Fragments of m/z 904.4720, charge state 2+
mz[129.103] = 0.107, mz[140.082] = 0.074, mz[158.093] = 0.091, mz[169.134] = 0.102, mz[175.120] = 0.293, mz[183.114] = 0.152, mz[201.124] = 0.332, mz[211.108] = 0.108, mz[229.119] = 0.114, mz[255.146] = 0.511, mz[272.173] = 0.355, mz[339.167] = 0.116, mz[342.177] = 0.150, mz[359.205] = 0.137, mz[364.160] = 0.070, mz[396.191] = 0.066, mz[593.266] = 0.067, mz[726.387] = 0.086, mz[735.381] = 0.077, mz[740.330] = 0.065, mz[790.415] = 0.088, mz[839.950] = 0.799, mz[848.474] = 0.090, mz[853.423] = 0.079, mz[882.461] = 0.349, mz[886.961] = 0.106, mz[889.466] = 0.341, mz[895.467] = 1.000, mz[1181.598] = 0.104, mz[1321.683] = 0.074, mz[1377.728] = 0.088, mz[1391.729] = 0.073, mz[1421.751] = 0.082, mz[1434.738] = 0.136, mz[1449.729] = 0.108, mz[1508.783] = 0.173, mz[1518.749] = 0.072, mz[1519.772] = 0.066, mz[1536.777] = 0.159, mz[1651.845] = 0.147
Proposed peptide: unidentified
Measured neutral mass: 1806.929 Da

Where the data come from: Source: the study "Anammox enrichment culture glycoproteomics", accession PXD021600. The study covers Candidatus Kuenenia stuttgartensis and Candidatus Brocadia sapporoensis. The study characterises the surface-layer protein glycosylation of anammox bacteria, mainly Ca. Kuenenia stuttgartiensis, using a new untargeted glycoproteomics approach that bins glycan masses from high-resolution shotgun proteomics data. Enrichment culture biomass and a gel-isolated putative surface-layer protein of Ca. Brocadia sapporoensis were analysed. Conditions of this sample: material: enrichment culture biomass. The digest was prepared with trypsin. The mass spectrometer used was Q Exactive, with HCD as the fragmentation method.